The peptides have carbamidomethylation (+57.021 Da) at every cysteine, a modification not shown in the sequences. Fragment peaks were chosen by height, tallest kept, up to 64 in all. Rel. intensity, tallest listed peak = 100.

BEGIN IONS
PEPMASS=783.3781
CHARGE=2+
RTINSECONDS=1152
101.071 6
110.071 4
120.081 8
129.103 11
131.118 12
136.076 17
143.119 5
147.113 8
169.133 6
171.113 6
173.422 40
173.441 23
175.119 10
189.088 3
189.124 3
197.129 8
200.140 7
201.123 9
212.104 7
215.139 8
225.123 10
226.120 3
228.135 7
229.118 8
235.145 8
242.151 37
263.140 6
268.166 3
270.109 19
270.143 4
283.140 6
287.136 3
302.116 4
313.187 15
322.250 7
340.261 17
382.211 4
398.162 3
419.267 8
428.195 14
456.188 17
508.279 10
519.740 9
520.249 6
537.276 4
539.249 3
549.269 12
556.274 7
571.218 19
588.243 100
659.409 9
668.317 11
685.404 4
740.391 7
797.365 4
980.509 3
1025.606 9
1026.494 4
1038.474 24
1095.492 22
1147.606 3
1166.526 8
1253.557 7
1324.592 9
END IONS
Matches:
1. IQASAGPGSEMGGFTR (secure)
PTMs: none | Calculated mass: 1564.7304 Da | Mass error: +7.2 ppm | Explained intensity: 31% | Cleavages seen: 9 of 15 | Measured neutral mass: 1564.742 Da | Order not fixed by the main ion series: I1-Q2, P7-S9, G12-T15
Fragment matches:
ion	m/z
y1	175.119
y5	537.276
y6	668.317
y7	797.365
y10	1038.474
y10(2+)	519.740
y11	1095.492
y12	1166.526
y13	1253.557
y14	1324.592
b2	242.151
b3	313.187
y5-17	520.249
y11-18(2+)	539.249
b2-17	225.123
b4-18	382.211
int GPG	212.104
int AGP	226.120
int AGPG	283.140
int QAS	287.136
Imm-Q	101.071
Imm-F	120.081

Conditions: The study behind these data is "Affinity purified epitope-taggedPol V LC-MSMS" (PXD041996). organism=Arabidopsis thaliana. The digesting enzyme was trypsin. Instrument: Q Exactive (fragmentation by HCD).